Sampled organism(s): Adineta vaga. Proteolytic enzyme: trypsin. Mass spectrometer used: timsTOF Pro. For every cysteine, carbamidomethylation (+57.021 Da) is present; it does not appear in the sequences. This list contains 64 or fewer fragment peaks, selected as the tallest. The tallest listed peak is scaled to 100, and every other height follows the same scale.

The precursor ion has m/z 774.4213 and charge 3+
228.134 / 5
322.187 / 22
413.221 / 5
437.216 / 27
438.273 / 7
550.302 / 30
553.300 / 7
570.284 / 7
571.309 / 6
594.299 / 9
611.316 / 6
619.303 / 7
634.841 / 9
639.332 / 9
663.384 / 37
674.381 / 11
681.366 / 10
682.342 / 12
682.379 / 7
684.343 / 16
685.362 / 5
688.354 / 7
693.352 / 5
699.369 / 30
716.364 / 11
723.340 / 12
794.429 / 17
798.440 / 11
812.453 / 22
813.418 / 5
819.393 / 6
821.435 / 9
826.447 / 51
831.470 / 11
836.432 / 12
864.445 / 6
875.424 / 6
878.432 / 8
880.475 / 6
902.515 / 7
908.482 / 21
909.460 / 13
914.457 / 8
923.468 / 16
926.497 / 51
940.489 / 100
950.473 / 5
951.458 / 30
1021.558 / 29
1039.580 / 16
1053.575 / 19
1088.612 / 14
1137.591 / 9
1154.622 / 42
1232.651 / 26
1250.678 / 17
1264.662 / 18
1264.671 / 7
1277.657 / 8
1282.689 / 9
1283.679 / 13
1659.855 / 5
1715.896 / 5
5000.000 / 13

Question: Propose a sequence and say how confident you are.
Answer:
#1 QLLTNELNIQTINYILDFR [99%]

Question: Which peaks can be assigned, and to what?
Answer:
m/z 940.489: y7
m/z 826.447: y6
m/z 926.497: b8
m/z 1154.622: y9
m/z 663.384: y5
m/z 550.302: y4
m/z 699.369: b6
m/z 437.216: y3
m/z 322.187: y2
m/z 812.453: b7
m/z 908.482: b8-H2O
m/z 1053.575: y8
m/z 1250.678: b11-H2O
m/z 923.468: y7-NH3
m/z 1039.580: b9
m/z 682.342: b6-NH3
m/z 1282.689: y10
m/z 1137.591: y9-NH3
m/z 438.273: b4-H2O
m/z 553.300: b5-NH3
m/z 1264.671: y10-H2O
m/z 228.134: int(LN)
Probably mixed in: TTIGMDISPIDLINIESFANR, 3+, precursor 774.07. Ions: y5 594.299, y6 723.340, b8 819.393, y7 836.432, y8 950.473